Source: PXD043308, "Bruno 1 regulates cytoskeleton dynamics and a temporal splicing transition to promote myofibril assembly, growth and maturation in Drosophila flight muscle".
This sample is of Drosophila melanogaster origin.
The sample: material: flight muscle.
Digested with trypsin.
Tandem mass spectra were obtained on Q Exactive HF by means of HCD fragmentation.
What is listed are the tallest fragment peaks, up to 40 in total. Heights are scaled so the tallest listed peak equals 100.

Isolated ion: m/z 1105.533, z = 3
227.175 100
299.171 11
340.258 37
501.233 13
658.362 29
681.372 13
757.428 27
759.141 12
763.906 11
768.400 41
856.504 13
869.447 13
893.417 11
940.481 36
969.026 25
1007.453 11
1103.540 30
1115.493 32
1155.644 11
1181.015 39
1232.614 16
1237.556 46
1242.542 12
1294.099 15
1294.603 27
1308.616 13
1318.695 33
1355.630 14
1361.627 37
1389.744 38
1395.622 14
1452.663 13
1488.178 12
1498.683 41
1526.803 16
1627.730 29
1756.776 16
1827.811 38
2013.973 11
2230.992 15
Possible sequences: {"LLLAN[+0.9840]ADIIM[+15.9949]SESVAEEHEEYATSPFYVR": 0.45}
Ions assigned:
m/z 227.175: b2
m/z 340.258: b3
m/z 681.372: y5
m/z 768.400: y6
m/z 869.447: y7
m/z 940.481: y8
m/z 1007.453: y17++
m/z 1103.540: y9
m/z 1115.493: y19++
m/z 1308.616: b24-H2O++
m/z 1361.627: y11
m/z 1452.663: y25++
m/z 1488.178: y26++
m/z 1498.683: y12
m/z 1627.730: y13
m/z 1756.776: y14
m/z 1827.811: y15